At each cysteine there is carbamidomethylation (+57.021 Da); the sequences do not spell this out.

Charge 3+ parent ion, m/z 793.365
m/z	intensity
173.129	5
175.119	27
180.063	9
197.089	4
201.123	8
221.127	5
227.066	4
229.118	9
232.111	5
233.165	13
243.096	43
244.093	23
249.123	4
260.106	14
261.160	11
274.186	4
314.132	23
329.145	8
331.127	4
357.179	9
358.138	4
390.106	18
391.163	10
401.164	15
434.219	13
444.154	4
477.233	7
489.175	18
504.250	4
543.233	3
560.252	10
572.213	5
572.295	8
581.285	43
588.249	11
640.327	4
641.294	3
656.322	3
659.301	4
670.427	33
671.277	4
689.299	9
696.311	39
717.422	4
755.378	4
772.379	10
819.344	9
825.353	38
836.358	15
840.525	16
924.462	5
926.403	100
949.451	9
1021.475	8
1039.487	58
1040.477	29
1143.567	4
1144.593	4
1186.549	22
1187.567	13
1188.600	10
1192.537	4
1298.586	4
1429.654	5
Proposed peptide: VCNDVTFIDQFLTEDFCVR (near certain)
Calculated monoisotopic mass: 2377.0719 Da
Explained intensity: 68%
Neutral mass: 2377.073 Da
Order not shown by the fragments: V1-C2, N3-D4, D9-Q10
Interpreted peaks:
926.403 → y7
1039.487 → y8
581.285 → y4
696.311 → y5
825.353 → y6
175.119 → y1
244.093 → int(DQ)
1186.549 → y9
489.175 → b4
390.106 → int(CND)
836.358 → b7
260.106 → b2
434.219 → y3
233.165 → int(FI-CO)
588.249 → b5
261.160 → int(FI)
560.252 → a5
391.163 → int(DQF)
689.299 → b6
229.118 → int(ID)
949.451 → b8
357.179 → int(IDQ)
819.344 → b7-NH3
329.145 → int(NDV)
201.123 → int(VT)
1021.475 → y8-H2O
477.233 → int(TFID)
173.129 → int(VT-CO)
221.127 → int(TF-CO)
232.111 → a2
1429.654 → y11
671.277 → b6-H2O
274.186 → y2
1192.537 → b10
249.123 → int(TF)

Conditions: Experimental condition: organism: Bdellovibrio bacteriovorus; material: cells; extract: whole cell extract; method: Q Exactive, HCD, 120 min gradient. The enzyme used for digestion was trypsin. Fragmentation method: HCD.